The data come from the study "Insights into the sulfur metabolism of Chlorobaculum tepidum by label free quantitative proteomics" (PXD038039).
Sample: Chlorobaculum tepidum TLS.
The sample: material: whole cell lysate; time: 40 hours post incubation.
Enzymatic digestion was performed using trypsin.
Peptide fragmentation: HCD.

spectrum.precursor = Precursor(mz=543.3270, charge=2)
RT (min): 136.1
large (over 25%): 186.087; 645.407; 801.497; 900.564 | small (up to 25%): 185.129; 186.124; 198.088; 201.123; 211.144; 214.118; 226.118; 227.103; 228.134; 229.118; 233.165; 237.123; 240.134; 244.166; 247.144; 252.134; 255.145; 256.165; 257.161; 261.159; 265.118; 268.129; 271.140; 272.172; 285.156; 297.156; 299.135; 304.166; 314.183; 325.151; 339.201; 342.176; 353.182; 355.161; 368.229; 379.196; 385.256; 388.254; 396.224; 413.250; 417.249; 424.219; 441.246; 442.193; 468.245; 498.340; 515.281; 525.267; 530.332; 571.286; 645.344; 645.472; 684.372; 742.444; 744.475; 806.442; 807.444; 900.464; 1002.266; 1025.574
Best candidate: ANVGVFLLPR
Conf.: high
Theoretical neutral mass: 1084.6393 Da
Mass error: +0.1 ppm
Matched intensity: 83%
Bond coverage: 7 of 9
Protein match: Geranylgeranyl hydrogenase BchP, putative (CT1232, Q8KD24)
Measured neutral mass: 1084.639 Da
Matched peaks: b2 = 186.087, int(NV-CO) = 186.124, int(LP) = 211.144, int(NV) = 214.118, int(FL-CO) = 233.165, int(VF) = 247.144, y2-NH3 = 255.145, int(VGV) = 256.165, a3 = 257.161, int(FL) = 261.159, b3-NH3 = 268.129, int(NVG) = 271.140, y2 = 272.172, b3 = 285.156, int(GVF) = 304.166, a4 = 314.183, b4-NH3 = 325.151, b4 = 342.176, y3-NH3 = 368.229, y3 = 385.256, a5 = 413.250, int(GVFL) = 417.249, b5-NH3 = 424.219, b5 = 441.246, y4 = 498.340, b6-NH3 = 571.286, y5 = 645.407, b7-NH3 = 684.372, y6 = 744.475, y7 = 801.497, y8 = 900.564